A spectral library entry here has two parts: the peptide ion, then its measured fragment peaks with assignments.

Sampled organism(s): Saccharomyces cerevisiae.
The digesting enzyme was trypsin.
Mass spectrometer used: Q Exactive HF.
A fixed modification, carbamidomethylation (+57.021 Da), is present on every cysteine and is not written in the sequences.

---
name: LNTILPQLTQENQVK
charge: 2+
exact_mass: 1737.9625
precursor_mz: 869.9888
mzs: [120.081, 129.102, 133.043, 136.076, 147.113, 169.134, 175.119, 178.064, 183.149, 187.144, 197.129, 198.087, 211.108, 212.102, 213.337, 215.139, 226.118, 230.114, 235.107, 240.134, 258.145, 283.176, 284.160, 294.144, 311.171, 329.181, 339.203, 355.161, 379.234, 389.239, 396.259, 422.239, 424.255, 442.265, 453.161, 470.188, 488.283, 500.200, 517.275, 555.277, 583.272, 612.310, 617.324, 630.356, 646.376, 676.325, 697.354, 759.400, 811.392, 846.430, 856.452, 862.425, 959.515, 963.474, 969.536, 1069.560, 1076.565, 1084.563, 1184.627, 1185.629, 1213.603, 1298.707, 1341.660, 1438.714]
intensities: [8, 10, 6, 8, 8, 5, 19, 5, 8, 11, 7, 12, 5, 6, 9, 16, 52, 6, 5, 7, 8, 7, 10, 7, 46, 37, 11, 14, 5, 6, 8, 5, 13, 6, 7, 34, 7, 7, 7, 7, 6, 9, 6, 15, 6, 7, 5, 5, 6, 7, 100, 10, 6, 14, 26, 7, 10, 16, 24, 25, 23, 5, 5, 17]
annotation: [null, "y1-H2O", null, null, "y1", null, null, null, null, null, null, null, "b2-NH3", null, null, null, null, null, null, null, null, null, null, null, "b3-H2O", "b3", "int. LPQ", null, null, null, null, null, "b4-H2O", "b4", null, null, "y4", null, null, null, null, null, "y5", null, null, null, "int. PQLTQE", null, null, "y7", null, null, "y8", null, null, "y9-H2O", null, null, "y10", "y10 13C", null, null, null, null]
How sure: secure, 99%

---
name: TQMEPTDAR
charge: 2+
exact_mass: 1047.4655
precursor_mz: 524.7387
mzs: [73.375, 74.061, 84.081, 86.097, 95.146, 102.055, 104.053, 110.072, 115.087, 118.292, 119.082, 129.102, 136.076, 143.082, 147.113, 163.686, 175.119, 185.165, 195.076, 197.994, 213.674, 219.112, 227.176, 229.130, 230.114, 246.156, 255.183, 314.135, 346.176, 416.210, 559.283, 819.371, 906.026, 1009.773]
intensities: [5, 68, 33, 69, 9, 6, 9, 29, 6, 5, 44, 53, 24, 6, 8, 6, 30, 12, 33, 5, 30, 5, 6, 6, 34, 100, 5, 8, 32, 6, 42, 10, 8, 6]
annotation: [null, "a1", null, null, null, "Imm-E", "Imm-M", null, null, null, null, null, null, null, null, null, "y1", null, null, null, null, null, null, "y2-NH3", "b2", "y2", null, "int. PTD", null, null, "y5", "y7", null, null]
How sure: secure, 98%